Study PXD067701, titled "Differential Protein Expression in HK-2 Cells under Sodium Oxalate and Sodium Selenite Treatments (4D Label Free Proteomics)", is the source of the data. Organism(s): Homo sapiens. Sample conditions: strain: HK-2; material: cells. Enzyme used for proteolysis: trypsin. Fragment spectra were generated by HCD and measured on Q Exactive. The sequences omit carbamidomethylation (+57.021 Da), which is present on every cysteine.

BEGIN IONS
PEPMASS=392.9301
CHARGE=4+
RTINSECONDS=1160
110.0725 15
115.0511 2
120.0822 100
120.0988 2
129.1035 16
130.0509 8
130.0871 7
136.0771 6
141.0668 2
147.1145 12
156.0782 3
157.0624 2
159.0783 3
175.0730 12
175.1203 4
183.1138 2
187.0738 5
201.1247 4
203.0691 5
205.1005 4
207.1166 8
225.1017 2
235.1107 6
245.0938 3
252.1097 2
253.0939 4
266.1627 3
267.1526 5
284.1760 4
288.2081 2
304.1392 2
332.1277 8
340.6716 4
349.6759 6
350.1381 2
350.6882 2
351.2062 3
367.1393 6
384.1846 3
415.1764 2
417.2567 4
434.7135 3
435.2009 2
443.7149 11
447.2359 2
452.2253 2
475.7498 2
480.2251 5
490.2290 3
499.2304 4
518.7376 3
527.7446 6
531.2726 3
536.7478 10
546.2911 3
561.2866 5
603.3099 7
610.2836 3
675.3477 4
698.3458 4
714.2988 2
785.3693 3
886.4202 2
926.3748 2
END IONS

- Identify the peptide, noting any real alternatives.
  DSFFGETSHNYHK
P(correct): 0.99

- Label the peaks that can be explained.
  [(147.1145, "y(1)"), (284.1760, "y(2)"), (447.2359, "y(3)"), (561.2866, "y(4)"), (698.3458, "y(5)"), (349.6759, "y(5)^2"), (785.3693, "y(6)"), (886.4202, "y(7)"), (443.7149, "y(7)^2"), (536.7478, "y(9)^2"), (610.2836, "y(10)^2"), (203.0691, "b(2)"), (350.1381, "b(3)"), (129.1035, "y(1)-18"), (130.0871, "y(1)-17"), (266.1627, "y(2)-18"), (267.1526, "y(2)-17"), (384.1846, "y(6)-18^2"), (434.7135, "y(7)-18^2"), (435.2009, "y(7)-17^2"), (499.2304, "y(8)-18^2"), (527.7446, "y(9)-18^2"), (332.1277, "b(3)-18"), (175.0730, "a(2)"), (159.0783, "internal GE-28"), (187.0738, "internal GE"), (205.1005, "internal FG"), (207.1166, "internal SF-28"), (225.1017, "internal SH"), (235.1107, "internal SF"), (252.1097, "internal HN"), (415.1764, "internal HNY"), (110.0725, "Imm-H"), (120.0822, "Imm-F"), (136.0771, "Imm-Y")]